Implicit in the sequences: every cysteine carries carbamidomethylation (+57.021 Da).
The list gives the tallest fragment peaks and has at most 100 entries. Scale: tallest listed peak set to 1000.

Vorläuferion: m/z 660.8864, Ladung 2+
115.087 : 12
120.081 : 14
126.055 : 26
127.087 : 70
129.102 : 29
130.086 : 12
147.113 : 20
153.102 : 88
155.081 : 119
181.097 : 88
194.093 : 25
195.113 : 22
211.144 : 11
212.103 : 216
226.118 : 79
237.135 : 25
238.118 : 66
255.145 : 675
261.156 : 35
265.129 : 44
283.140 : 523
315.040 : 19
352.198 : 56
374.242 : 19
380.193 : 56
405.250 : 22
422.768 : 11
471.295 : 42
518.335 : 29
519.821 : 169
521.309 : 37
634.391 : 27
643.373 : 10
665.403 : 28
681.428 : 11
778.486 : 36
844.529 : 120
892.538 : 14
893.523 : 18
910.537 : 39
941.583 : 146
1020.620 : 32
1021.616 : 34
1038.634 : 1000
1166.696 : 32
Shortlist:
#1 GPGAPPPLLFLNK - 99%
Modifications: none
Molecular formula: C64H101N15O15
Calculated mass: 1319.7602 Da
Matched intensity: 89%
Bonds covered: 10 of 12
Protein's organism: Homo sapiens
Precursor neutral mass: 1319.758 Da
Order not shown by the fragments: G1-P2, P7-L8
Labelled peaks: [(147.113, "y1"), (261.156, "y2"), (374.242, "y3"), (521.309, "y4"), (634.391, "y5"), (844.529, "y7"), (422.768, "y7(2+)"), (941.583, "y8"), (471.295, "y8(2+)"), (1038.634, "y9"), (519.821, "y9(2+)"), (1166.696, "y11"), (155.081, "b2"), (212.103, "b3"), (283.140, "b4"), (380.193, "b5"), (129.102, "y1-H2O"), (130.086, "y1-NH3"), (1021.616, "y9-NH3"), (194.093, "b3-H2O"), (265.129, "b4-H2O"), (127.087, "a2"), (255.145, "a4"), (352.198, "a5"), (195.113, "int. PP"), (211.144, "int. PL"), (226.118, "int. PGA"), (405.250, "int. PPPL"), (518.335, "int. PPPLL"), (665.403, "int. PPPLLF"), (120.081, "Imm-F")]

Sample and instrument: The sample was prepared from Homo sapiens. Fragmentation technique: HCD.